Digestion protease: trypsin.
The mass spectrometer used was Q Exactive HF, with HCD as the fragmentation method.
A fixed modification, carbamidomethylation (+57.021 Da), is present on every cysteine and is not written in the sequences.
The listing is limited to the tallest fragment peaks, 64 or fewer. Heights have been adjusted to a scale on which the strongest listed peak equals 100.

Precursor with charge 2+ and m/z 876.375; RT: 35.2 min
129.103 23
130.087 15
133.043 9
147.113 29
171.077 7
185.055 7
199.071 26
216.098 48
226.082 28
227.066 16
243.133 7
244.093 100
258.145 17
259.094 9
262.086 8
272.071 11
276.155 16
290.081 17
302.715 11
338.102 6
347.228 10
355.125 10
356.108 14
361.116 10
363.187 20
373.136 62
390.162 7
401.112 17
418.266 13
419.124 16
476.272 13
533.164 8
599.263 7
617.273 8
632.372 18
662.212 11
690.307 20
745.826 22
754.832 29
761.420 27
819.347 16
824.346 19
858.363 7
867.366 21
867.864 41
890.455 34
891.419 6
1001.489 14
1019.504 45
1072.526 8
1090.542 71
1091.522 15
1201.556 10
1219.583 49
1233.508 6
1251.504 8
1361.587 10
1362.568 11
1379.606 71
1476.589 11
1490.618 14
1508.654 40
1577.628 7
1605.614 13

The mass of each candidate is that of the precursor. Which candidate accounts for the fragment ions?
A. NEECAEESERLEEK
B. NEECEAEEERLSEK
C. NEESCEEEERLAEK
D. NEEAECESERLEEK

Answer: B

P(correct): 0.99
Labelled peaks: 244.093 -> b(2)+, 1379.606 -> y(11)+, 1090.542 -> y(9)+, 373.136 -> b(3)+, 1219.583 -> y(10)+, 216.098 -> a(2)+, 1019.504 -> y(8)+, 867.864 -> precursor-NH3++, 1508.654 -> y(12)+, 890.455 -> y(7)+, 147.113 -> y(1)+, 754.832 -> y(12)++, 226.082 -> b(2)-H2O+, 761.420 -> y(6)+, 129.103 -> y(1)-H2O+, 745.826 -> y(12)-H2O++, 867.366 -> precursor-H2O++, 363.187 -> y(3)+, 690.307 -> y(11)++, 632.372 -> y(5)+, 401.112 -> internal EEC-H2O, 290.081 -> internal EC, 258.145 -> y(2)-H2O+, 419.124 -> internal EEC, 819.347 -> y(13)++, 227.066 -> b(2)-NH3+, 276.155 -> y(2)+, 130.087 -> y(1)-NH3+, 356.108 -> b(3)-NH3+, 1001.489 -> y(8)-H2O+, 1605.614 -> b(13)+, 476.272 -> y(4)+, 662.212 -> b(5)+, 1362.568 -> y(11)-NH3+, 1476.589 -> b(12)+, 272.071 -> internal EC-H2O, 1361.587 -> y(11)-H2O+, 1201.556 -> y(10)-H2O+, 361.116 -> internal CEA, 355.125 -> b(3)-H2O+, 133.043 -> imm(C(cam)), 259.094 -> internal EE, 1072.526 -> y(9)-H2O+, 533.164 -> b(4)+, 262.086 -> internal EC-CO